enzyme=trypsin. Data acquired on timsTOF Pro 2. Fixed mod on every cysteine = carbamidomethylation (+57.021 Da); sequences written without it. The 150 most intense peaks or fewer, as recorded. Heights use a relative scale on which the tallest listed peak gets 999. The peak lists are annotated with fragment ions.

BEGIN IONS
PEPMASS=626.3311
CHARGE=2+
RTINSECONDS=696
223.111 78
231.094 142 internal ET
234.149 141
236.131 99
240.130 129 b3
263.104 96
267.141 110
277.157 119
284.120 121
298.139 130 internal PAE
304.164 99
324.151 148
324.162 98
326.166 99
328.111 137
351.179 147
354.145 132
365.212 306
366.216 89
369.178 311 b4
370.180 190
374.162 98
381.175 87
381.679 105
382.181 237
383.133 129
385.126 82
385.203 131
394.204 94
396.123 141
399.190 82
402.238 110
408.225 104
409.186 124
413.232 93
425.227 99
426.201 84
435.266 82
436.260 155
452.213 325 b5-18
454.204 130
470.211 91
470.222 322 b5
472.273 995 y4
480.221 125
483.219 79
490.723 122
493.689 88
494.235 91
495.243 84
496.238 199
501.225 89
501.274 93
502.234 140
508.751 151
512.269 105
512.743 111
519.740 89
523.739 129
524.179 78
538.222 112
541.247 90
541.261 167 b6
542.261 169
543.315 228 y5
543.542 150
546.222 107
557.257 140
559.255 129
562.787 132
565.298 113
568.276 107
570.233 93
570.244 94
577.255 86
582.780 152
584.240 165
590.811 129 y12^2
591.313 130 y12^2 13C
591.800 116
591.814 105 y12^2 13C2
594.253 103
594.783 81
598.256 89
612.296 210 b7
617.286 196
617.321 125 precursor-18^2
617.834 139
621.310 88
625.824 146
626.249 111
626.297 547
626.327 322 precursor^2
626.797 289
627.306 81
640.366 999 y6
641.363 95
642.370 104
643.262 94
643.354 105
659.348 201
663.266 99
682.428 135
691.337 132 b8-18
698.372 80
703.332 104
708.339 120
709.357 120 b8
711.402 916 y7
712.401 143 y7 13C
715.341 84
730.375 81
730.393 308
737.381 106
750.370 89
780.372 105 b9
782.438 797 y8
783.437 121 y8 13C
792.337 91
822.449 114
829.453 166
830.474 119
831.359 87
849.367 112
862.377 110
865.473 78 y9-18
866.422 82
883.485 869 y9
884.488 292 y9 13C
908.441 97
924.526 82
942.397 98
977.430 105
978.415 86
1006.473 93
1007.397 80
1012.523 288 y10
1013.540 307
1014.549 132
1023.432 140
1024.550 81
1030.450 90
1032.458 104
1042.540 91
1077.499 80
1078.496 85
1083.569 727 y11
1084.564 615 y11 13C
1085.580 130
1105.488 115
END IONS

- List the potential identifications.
  APAETAAPAPVEK [secure]

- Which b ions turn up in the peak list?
  b3, b4, b5, b6, b7, b8 and b9.

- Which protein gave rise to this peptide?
  Histone H1.5 (H1-5, P43276), residues 5 to 17; number of other genes with the same peptide: 1.

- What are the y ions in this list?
  y4, y5, y6, y7, y8, y9, y10, y11 and y12.